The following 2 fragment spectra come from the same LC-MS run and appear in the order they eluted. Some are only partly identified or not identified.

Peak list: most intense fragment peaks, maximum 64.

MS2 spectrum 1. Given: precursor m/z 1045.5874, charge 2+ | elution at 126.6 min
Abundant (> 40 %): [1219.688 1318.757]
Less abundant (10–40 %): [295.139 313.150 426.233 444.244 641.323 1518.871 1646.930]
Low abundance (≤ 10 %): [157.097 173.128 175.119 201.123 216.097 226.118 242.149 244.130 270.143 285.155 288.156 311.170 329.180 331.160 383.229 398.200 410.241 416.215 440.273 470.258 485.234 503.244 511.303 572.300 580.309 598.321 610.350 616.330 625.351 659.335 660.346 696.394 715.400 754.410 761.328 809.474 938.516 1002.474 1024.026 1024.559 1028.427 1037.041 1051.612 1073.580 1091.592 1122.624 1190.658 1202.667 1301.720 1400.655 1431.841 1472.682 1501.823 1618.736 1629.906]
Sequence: no peptide assigned

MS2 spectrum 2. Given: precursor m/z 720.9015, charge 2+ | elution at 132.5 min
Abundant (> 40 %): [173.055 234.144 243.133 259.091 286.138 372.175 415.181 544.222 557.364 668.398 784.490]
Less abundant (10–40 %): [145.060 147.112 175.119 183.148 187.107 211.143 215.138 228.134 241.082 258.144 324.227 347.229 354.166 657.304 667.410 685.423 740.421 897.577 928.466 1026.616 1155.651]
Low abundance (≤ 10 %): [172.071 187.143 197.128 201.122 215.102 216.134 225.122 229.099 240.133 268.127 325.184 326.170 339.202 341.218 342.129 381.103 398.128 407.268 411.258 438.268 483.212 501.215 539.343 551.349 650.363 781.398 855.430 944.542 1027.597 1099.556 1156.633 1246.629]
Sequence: no peptide assigned

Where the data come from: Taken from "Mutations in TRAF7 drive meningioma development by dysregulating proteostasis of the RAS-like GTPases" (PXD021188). organism=Homo sapiens. The study asks how loss of the E3 ubiquitin ligase TRAF7, mutated in meningioma, rewires the proteome of primary meningeal cells. These shotgun proteome runs likely compare TRAF7 knockdown (shTRAF7) with GFP control knockdown (shGFP), in triplicate. Experimental condition: material: primary meningeal cells; extract: tryptic digest, total proteome. The digesting enzyme was trypsin. Mass spectrometer used: Q Exactive HF.